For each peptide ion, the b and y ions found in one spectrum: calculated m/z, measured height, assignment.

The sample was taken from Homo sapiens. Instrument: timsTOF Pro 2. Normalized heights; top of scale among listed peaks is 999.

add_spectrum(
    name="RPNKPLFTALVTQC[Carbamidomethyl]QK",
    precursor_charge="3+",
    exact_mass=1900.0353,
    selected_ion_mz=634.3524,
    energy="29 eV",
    masses=np.array([353.722, 427.256, 435.202, 438.734, 496.299, 513.298, 524.776, 563.261, 569.840, 619.374, 664.308, 706.436, 733.928, 763.377, 853.504, 876.461, 947.498, 1048.546, 1195.614, 1237.742, 1308.698]),
    heights=np.array([461, 999, 555, 672, 677, 594, 555, 383, 766, 433, 366, 599, 483, 577, 361, 383, 505, 472, 328, 111, 405]),
    annotation=["b6(2+)", "b7(2+)", "y3", "y7(2+)", "b4", "b9(2+)", "y9(2+)", "y4", "b10(2+)", "b11(2+)", "y5", "b6", "b13(2+)", "y6", "b7", "y7", "y8", "y9", "y10", "b11", "y11"]
)

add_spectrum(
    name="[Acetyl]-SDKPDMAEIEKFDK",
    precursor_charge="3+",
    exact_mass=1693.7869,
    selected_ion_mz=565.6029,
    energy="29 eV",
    masses=np.array([390.219, 409.208, 454.740, 490.258, 537.303, 585.251, 661.818, 666.346, 716.292, 725.866, 774.848, 779.430, 783.379, 787.329, 908.472, 916.372, 979.509, 1029.456, 1158.498, 1225.577]),
    heights=np.array([492, 364, 674, 699, 359, 413, 999, 374, 246, 438, 438, 580, 640, 728, 300, 404, 507, 359, 276, 453]),
    annotation=["y6(2+)", "y3", "y7(2+)", "y8(2+)", "y4", "b5", "y11(2+)", "y5", "b6", "y12(2+)", "b13(2+)", "y6", "y13(2+)", "b7", "y7", "b8", "y8", "b9", "b10", "y10"]
)

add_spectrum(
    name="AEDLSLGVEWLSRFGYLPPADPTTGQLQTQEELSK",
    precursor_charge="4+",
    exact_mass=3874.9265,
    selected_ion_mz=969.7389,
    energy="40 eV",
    masses=np.array([602.314, 837.913, 873.431, 914.447, 921.958, 962.479, 968.994, 970.484, 1100.526, 1101.565, 1288.653, 1337.163]),
    heights=np.array([515, 748, 659, 892, 553, 766, 591, 999, 911, 132, 679, 597]),
    annotation=["y10(2+)", "y15(2+)", "y16(2+)", "b9", "y17(2+)", "y8", "b17(2+)", "y18(2+)", "b10", "b20(2+)", "y23(2+)", "b25(2+)"]
)

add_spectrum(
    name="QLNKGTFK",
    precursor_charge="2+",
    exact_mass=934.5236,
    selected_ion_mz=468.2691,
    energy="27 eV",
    masses=np.array([294.181, 452.250, 580.345, 694.388, 789.425, 807.472]),
    heights=np.array([999, 514, 523, 723, 647, 333]),
    annotation=["y2", "y4", "y5", "y6", "b7", "y7"]
)

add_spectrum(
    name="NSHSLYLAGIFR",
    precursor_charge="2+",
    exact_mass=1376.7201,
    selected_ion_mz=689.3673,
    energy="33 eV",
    masses=np.array([426.173, 492.293, 563.330, 676.414, 702.321, 815.405, 839.477, 952.561, 1039.594]),
    heights=np.array([999, 674, 530, 484, 726, 908, 810, 590, 371]),
    annotation=["b4", "y4", "y5", "y6", "b6", "b7", "y7", "y8", "y9"]
)